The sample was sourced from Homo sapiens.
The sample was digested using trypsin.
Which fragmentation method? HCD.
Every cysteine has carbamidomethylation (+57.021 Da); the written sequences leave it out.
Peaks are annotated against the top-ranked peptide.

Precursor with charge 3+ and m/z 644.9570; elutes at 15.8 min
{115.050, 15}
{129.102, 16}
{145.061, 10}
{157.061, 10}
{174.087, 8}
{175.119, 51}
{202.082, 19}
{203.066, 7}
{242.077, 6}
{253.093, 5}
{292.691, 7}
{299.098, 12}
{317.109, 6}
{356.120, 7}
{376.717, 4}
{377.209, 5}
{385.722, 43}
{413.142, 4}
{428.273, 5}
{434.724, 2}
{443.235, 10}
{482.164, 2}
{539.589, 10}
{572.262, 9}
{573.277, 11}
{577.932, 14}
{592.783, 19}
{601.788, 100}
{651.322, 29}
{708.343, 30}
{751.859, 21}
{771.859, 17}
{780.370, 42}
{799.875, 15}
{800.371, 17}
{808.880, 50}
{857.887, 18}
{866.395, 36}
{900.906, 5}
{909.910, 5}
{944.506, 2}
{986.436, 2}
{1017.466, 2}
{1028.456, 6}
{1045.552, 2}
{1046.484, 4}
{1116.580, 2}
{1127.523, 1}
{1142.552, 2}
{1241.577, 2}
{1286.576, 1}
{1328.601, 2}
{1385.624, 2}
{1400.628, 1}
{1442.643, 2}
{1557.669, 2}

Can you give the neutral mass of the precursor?
Subtract 1.00728 from the m/z and multiply the result by 3: 1931.849 Da.

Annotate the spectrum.
b2 115.050, GS internal 145.061, a3 174.087, y1 175.119, b3 202.082, SN(deam) internal 203.066, y4++ 292.691, b4-H2O 299.098, b4 317.109, b5-H2O 356.120, y6-H2O++ 376.717, y6-NH3++ 377.209, y6++ 385.722, b6-H2O 413.142, y3 428.273, y7-NH3++ 434.724, y7++ 443.235, y9++ 573.277, y16+++ 577.932, y10-H2O++ 592.783, y10++ 601.788, y11++ 651.322, y12++ 708.343, y13++ 751.859, y14-NH3++ 771.859, y14++ 780.370, y15-H2O++ 799.875, y15-NH3++ 800.371, y15++ 808.880, y16-NH3++ 857.887, y16++ 866.395, y17-H2O++ 900.906, y17++ 909.910

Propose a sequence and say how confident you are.
1. GGSN(deam)GGSNVGMEDGERPRR | 0.99